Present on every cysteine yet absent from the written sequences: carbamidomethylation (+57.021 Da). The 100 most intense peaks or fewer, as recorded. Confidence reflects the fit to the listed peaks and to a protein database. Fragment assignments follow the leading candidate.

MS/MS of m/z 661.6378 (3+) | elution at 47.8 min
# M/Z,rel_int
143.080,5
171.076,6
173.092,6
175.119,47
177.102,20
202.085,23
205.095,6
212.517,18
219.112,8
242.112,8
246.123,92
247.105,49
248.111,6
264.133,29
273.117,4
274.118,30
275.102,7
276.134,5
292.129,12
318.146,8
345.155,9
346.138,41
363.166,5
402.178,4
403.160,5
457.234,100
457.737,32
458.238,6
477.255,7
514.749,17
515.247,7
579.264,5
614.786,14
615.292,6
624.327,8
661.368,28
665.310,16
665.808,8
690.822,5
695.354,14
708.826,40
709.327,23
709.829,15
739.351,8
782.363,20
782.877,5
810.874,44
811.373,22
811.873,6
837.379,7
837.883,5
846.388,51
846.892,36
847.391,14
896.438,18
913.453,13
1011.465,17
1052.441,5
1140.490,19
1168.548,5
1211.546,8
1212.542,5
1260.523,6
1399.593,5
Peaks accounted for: 173.092 is internal TA; 175.119 is y1; 177.102 is internal GF-CO; 205.095 is internal GF; 219.112 is internal AF; 264.133 is a2; 273.117 is internal SNA; 274.118 is b2-H2O; 275.102 is b2-NH3; 276.134 is internal AGF; 292.129 is b2; 345.155 is b3-H2O; 346.138 is b3-NH3; 363.166 is b3; 402.178 is b4-H2O; 403.160 is b4-NH3; 457.234 is y7²⁺; 457.737 is y7²⁺ M+1; 458.238 is y7²⁺ M+2; 477.255 is y3-NH3; 514.749 is y8²⁺; 515.247 is y8²⁺ M+1; 579.264 is y9²⁺; 614.786 is y10²⁺; 615.292 is y10²⁺ M+1; 624.327 is y4-NH3; 665.310 is y11²⁺; 665.808 is y11²⁺ M+1; 695.354 is y5-NH3; 708.826 is y12²⁺; 709.327 is y12²⁺ M+1; 709.829 is y12²⁺ M+2; 782.363 is y13²⁺; 810.874 is y14²⁺; 811.373 is y14²⁺ M+1; 811.873 is y14²⁺ M+2; 837.379 is y15-H2O²⁺; 837.883 is y15-H2O²⁺ M+1; 846.388 is y15²⁺; 846.892 is y15²⁺ M+1; 847.391 is y15²⁺ M+2; 896.438 is y7-NH3; 913.453 is y7; 1011.465 is y8-NH3; 1052.441 is b10-H2O; 1140.490 is y9-NH3; 1211.546 is y10-NH3; 1212.542 is y10-NH3 M+1; 1399.593 is y12-NH3
Peptide matches:
  QYAGFSTAEDSNAFYRR	99%
Modifications: none; Elemental formula: C87H123N25O29; Monoisotopic mass: 1981.8919 Da; Mass error: -0.1 ppm; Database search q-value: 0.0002; Observed mass: 1981.892 Da; Order not shown by the fragments: Q1-Y2, S11-R16

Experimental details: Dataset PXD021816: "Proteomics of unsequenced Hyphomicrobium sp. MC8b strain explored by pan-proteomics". Species sampled: Hyphomicrobium sp. MC8b. Recorded for this sample: strain: MC8b; material: cells; medium: mineral minimal medium; time: exponential phase; genome: PRJEB40967. Proteins were proteolysed with trypsin. Mass spectrometer: Q Exactive HF.